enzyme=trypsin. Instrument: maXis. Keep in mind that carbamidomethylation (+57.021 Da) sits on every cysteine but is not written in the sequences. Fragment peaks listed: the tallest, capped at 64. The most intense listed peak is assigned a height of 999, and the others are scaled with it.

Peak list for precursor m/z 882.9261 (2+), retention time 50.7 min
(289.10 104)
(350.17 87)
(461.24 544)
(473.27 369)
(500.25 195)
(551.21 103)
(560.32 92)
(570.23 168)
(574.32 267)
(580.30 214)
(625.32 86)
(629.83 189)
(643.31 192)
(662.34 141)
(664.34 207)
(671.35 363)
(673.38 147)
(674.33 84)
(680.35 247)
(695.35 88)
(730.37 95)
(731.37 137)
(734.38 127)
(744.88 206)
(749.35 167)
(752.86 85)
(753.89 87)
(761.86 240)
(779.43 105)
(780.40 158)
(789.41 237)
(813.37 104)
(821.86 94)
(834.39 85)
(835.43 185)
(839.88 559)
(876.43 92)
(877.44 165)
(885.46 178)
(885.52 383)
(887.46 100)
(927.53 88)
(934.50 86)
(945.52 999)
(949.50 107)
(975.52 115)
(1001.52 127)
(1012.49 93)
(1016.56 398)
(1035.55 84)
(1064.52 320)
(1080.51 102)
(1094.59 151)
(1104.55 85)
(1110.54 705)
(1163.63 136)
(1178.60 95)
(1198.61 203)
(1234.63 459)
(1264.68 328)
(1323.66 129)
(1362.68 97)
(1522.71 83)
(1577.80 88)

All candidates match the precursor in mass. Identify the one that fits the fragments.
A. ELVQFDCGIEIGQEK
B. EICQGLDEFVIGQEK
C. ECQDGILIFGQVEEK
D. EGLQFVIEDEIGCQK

B fits best.

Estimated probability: 99%
Fragment ions: 461.24 is y4; 570.23 is b5-H2O; 574.32 is y5; 580.30 is y10-H2O++; 673.38 is y6; 752.86 is y13-H2O++; 761.86 is y13++; 949.50 is y8; 1064.52 is y9; 1234.63 is y11; 1362.68 is y12; 1522.71 is y13